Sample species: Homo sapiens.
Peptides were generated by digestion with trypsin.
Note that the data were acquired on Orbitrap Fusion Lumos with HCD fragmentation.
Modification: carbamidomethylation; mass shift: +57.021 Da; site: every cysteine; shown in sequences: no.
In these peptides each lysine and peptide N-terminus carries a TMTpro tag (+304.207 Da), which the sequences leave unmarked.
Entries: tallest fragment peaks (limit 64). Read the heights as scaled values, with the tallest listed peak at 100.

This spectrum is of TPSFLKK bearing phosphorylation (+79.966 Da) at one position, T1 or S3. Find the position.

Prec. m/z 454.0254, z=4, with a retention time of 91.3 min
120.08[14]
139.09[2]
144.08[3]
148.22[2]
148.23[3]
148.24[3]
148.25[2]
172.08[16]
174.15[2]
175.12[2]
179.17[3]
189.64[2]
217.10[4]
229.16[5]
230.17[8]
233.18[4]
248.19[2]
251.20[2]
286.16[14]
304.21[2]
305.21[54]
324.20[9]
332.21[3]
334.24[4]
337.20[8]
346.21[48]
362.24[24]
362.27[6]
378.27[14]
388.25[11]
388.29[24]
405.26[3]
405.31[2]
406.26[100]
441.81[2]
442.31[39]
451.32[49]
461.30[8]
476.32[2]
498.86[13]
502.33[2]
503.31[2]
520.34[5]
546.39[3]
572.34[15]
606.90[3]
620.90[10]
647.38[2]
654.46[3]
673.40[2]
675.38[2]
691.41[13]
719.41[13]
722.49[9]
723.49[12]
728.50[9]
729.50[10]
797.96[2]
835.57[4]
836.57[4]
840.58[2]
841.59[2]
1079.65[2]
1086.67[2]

The modified site is S3, giving TPS[+79.9663]FLKK. Evidence: b1 at 406.26 and b2 at 503.31. Fits S3. Does not fit T1.

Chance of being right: 99%
Peak identities:
m/z 120.08: imm. F
m/z 305.21: whole tag
m/z 378.27: a1
m/z 406.26: b1
m/z 442.31: y2 2+
m/z 451.32: y1
m/z 498.86: y3 2+
m/z 503.31: b2
m/z 546.39: LK internal
m/z 572.34: b3-H3PO4
m/z 606.90: y5-H3PO4 2+
m/z 647.38: y5-NH3 2+
m/z 719.41: b4-H3PO4